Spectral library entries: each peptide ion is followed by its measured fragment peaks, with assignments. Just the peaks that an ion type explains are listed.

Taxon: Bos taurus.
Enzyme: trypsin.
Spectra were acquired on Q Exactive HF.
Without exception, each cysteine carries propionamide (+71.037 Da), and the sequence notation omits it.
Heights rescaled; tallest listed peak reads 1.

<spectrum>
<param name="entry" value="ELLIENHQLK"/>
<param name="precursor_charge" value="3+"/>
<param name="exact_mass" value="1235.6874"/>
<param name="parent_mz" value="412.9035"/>
<peaks>
<peak mz="86.097" intensity="1.000" assignment="Imm-L/I"/>
<peak mz="101.071" intensity="0.025" assignment="Imm-Q"/>
<peak mz="102.055" intensity="0.061" assignment="a(1)+"/>
<peak mz="110.071" intensity="0.059" assignment="Imm-H"/>
<peak mz="129.102" intensity="0.152" assignment="y(1)-H2O+"/>
<peak mz="130.086" intensity="0.084" assignment="y(1)-NH3+"/>
<peak mz="147.113" intensity="0.122" assignment="y(1)+"/>
<peak mz="199.180" intensity="0.160" assignment="int. LL-CO"/>
<peak mz="215.139" intensity="0.104" assignment="a(2)+"/>
<peak mz="225.123" intensity="0.033" assignment="b(2)-H2O+"/>
<peak mz="227.176" intensity="0.029" assignment="int. LL"/>
<peak mz="243.134" intensity="0.043" assignment="b(2)+"/>
<peak mz="260.196" intensity="0.032" assignment="y(2)+"/>
<peak mz="375.697" intensity="0.147" assignment="y(6)-H2O++"/>
<peak mz="384.703" intensity="0.061" assignment="y(6)++"/>
<peak mz="388.254" intensity="0.030" assignment="y(3)+"/>
<peak mz="441.244" intensity="0.168" assignment="y(7)++"/>
<peak mz="497.788" intensity="0.062" assignment="y(8)++"/>
<peak mz="525.311" intensity="0.047" assignment="y(4)+"/>
<peak mz="639.353" intensity="0.081" assignment="y(5)+"/>
<peak mz="751.373" intensity="0.028" assignment="y(6)-NH3+"/>
<peak mz="768.396" intensity="0.112" assignment="y(6)+"/>
</peaks>
</spectrum>
ID confidence: very high

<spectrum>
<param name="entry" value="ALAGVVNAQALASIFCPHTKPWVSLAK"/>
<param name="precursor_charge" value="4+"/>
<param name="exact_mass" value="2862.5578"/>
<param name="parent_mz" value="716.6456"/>
<peaks>
<peak mz="200.139" intensity="0.147" assignment="y(2)-H2O+"/>
<peak mz="201.123" intensity="0.171" assignment="y(2)-NH3+"/>
<peak mz="228.134" intensity="0.273" assignment="int. AGV"/>
<peak mz="242.149" intensity="0.267" assignment="int. LAG"/>
<peak mz="313.185" intensity="0.213" assignment="b(4)+"/>
<peak mz="384.262" intensity="0.200" assignment="a(5)+"/>
<peak mz="412.256" intensity="0.150" assignment="b(5)+"/>
<peak mz="418.265" intensity="0.172" assignment="y(4)+"/>
<peak mz="632.359" intensity="0.327" assignment="y(11)++"/>
<peak mz="719.377" intensity="0.150" assignment="y(12)++"/>
<peak mz="719.880" intensity="0.158" assignment="y(12)++ 13C"/>
<peak mz="792.919" intensity="0.388" assignment="y(13)++"/>
<peak mz="793.421" intensity="0.444" assignment="y(13)++ 13C"/>
<peak mz="800.463" intensity="0.185" assignment="y(7)+"/>
<peak mz="824.459" intensity="0.242" assignment="b(9)+"/>
<peak mz="849.459" intensity="0.156" assignment="y(14)++"/>
<peak mz="849.957" intensity="0.184" assignment="y(14)++ 13C"/>
<peak mz="892.977" intensity="0.532" assignment="y(15)++"/>
<peak mz="893.477" intensity="0.947" assignment="y(15)++ 13C"/>
<peak mz="895.493" intensity="0.290" assignment="b(10)+"/>
<peak mz="919.490" intensity="0.146" assignment="y(16)-H2O++"/>
<peak mz="928.499" intensity="0.759" assignment="y(16)++"/>
<peak mz="928.997" intensity="1.000" assignment="y(16)++ 13C"/>
<peak mz="985.037" intensity="0.475" assignment="y(17)++"/>
<peak mz="1020.550" intensity="0.416" assignment="y(18)++"/>
<peak mz="1120.109" intensity="0.155" assignment="y(20)++"/>
<peak mz="1263.709" intensity="0.483" assignment="y(11)+"/>
</peaks>
</spectrum>
ID confidence: very high